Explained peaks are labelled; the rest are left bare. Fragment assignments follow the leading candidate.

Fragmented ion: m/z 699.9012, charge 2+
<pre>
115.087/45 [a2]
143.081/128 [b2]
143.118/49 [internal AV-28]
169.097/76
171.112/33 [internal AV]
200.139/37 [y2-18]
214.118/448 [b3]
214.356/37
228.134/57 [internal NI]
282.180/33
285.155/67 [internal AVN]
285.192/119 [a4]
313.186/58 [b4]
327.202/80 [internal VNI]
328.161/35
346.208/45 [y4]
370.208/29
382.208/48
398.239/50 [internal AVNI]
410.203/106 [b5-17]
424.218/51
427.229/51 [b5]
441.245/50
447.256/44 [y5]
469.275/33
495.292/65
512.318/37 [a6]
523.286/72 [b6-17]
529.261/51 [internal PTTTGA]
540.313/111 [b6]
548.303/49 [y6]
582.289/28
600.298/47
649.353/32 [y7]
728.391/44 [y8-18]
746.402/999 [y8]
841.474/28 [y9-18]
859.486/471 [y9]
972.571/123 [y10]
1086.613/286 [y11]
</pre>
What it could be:
1. AAAVNIIPTTTGAAK	secure, 99%
Monoisotopic mass: 1397.7878 Da
Share of listed intensity explained: 87%
Observed mass: 1397.788 Da
Residues the ladder does not order: G12-K15

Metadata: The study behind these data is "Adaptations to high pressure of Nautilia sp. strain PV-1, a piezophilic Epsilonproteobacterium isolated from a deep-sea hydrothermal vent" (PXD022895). Sample species: Nautilia sp. PV-1. Sample details: strain: PV-1; material: cells; genome: NZ_CP026530. Cleavage enzyme: trypsin. What were the spectra measured on? Q Exactive HF.